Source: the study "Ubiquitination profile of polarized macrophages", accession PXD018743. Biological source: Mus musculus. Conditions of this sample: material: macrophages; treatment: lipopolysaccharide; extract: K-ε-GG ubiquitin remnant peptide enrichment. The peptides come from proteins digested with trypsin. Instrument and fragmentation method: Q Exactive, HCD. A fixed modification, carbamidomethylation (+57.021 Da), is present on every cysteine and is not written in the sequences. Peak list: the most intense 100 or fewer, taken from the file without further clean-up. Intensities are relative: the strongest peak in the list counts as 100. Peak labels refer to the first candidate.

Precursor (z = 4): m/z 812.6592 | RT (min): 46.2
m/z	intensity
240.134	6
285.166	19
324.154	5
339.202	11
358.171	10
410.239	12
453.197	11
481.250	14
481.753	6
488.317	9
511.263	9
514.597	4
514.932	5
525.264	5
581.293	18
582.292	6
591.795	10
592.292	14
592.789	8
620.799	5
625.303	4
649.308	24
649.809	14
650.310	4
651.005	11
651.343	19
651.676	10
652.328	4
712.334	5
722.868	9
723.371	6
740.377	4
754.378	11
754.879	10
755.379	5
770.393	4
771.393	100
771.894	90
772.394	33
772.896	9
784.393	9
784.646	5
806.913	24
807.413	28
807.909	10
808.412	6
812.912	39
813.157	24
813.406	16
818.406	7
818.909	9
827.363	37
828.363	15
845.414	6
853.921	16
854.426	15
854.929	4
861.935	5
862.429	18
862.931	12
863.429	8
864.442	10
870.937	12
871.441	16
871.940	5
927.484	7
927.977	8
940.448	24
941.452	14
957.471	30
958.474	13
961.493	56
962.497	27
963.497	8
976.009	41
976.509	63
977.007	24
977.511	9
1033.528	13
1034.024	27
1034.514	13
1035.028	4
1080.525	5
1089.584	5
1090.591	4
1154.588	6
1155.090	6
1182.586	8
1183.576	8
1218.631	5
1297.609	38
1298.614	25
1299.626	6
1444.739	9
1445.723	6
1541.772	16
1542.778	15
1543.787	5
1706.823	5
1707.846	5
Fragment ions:
488.317,y(4)
864.442,y(8)
961.493,y(9) +P
481.250,y(9)^2
1089.584,y(10) +K
1218.631,y(11) +E
1444.739,y(13) +PE
722.868,y(13)^2
1541.772,y(14) +P
771.393,y(14)^2
514.597,y(14)^3
806.913,y(15)^2 +A
870.937,y(16)^2 +Q
927.484,y(17)^2 +L
976.009,y(18)^2 +P
651.005,y(18)^3
1033.528,y(19)^2 +D
1154.588,y(20)^2 +K[+114.0429]
285.166,b(2) +RQ
511.263,b(4) +PE
625.303,b(6) +GG
712.334,b(7) +S
827.363,b(8) +D
940.448,b(9) +L
1182.586,b(10) +K[+114.0429]
591.795,b(10)^2
1297.609,b(11) +D
649.308,b(11)^2
754.378,b(13)^2 +PL
818.406,b(14)^2 +Q
853.921,b(15)^2 +A
861.935,y(16)-18^2
862.429,y(16)-17^2
845.414,b(15)-17^2
324.154,internal-PPE
339.202,internal-PLQ
358.171,internal-K[+114.0429]D
410.239,internal-PLQA
453.197,internal-PPEE
581.293,internal-PPEEK
481.753,y(9)^2 13C
514.932,y(14)^3 13C
582.292,internal-PPEEK 13C
592.292,b(10)^2 13C
592.789,b(10)^2 13C2
649.809,b(11)^2 13C
650.310,b(11)^2 13C2
651.343,y(18)^3 13C
651.676,y(18)^3 13C2
723.371,y(13)^2 13C
754.879,b(13)^2 13C
755.379,b(13)^2 13C2
771.894,y(14)^2 13C
772.394,y(14)^2 13C2
772.896,y(14)^2 13C3
807.413,y(15)^2 13C
807.909,y(15)^2 13C2
808.412,y(15)^2 13C3
818.909,b(14)^2 13C
828.363,b(8) 13C
854.426,b(15)^2 13C
854.929,b(15)^2 13C2
862.931,y(16)-17^2 13C
863.429,y(16)-17^2 13C2
871.441,y(16)^2 13C
871.940,y(16)^2 13C2
941.452,b(9) 13C
962.497,y(9) 13C
963.497,y(9) 13C2
976.509,y(18)^2 13C
977.007,y(18)^2 13C2
977.511,y(18)^2 13C3
1034.024,y(19)^2 13C
1090.591,y(10) 13C
1155.090,y(20)^2 13C
1298.614,b(11) 13C
1299.626,b(11) 13C2
1542.778,y(14) 13C
1543.787,y(14) 13C2
Rank 1: RQPEGGSDLK[+114.0429]DPLQAPPEEKPSSSDLISR
Match probability: 0.99
Precursor error: -1.2 ppm
Matched intensity: 85%
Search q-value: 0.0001
Protein match: E3 ubiquitin-protein ligase Mdm2 (Mdm2, P23804)
Residues: 124-152
Observed mass: 3246.608 Da